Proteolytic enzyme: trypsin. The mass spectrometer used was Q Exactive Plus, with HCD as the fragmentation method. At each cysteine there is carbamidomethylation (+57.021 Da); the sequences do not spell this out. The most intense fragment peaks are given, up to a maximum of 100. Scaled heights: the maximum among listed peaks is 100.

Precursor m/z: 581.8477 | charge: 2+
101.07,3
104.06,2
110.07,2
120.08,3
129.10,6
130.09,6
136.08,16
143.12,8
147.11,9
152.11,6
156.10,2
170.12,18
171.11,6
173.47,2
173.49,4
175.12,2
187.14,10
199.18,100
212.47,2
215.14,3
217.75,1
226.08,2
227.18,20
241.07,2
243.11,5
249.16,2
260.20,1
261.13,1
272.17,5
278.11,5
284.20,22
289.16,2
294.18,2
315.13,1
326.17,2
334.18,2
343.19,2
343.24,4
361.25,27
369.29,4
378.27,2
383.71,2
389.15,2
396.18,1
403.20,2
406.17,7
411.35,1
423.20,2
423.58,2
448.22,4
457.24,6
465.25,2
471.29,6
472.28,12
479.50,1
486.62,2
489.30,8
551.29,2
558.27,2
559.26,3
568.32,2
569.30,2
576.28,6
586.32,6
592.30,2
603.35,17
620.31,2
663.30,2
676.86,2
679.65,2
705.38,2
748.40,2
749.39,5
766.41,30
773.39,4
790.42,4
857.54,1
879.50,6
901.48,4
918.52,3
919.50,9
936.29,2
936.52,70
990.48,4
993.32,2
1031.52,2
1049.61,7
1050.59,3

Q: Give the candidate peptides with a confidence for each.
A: LIGLYNQK[hydroxyisobutyryl]K (90%)

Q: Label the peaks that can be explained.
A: {"a(2)": 199.18, "y(7)": 936.52, "y(5)": 766.41, "y(2)": 361.25, "b(3)": 284.20, "b(2)": 227.18, "y(4)": 603.35, "imm. Y": 136.08, "y(3)-NH3": 472.28, "y(7)-NH3": 919.50, "y(1)": 147.11, "internal IG-CO": 143.12, "y(3)": 489.30, "y(8)": 1049.61, "internal YNQ": 406.17, "y(3)-H2O": 471.29, "y(6)": 879.50, "internal NQK[hydroxyisobutyryl]": 457.24, "internal IG": 171.11, "y(1)-H2O": 129.10, "y(4)-NH3": 586.32, "y(1)-NH3": 130.09, "y(5)-NH3": 749.39, "internal YN": 278.11, "internal NQ": 243.11, "y(2)-H2O": 343.24, "internal GLYN": 448.22, "imm. Q": 101.07, "internal GLY": 334.18, "y(5)^2": 383.71, "internal YNQK[hydroxyisobutyryl]": 620.31}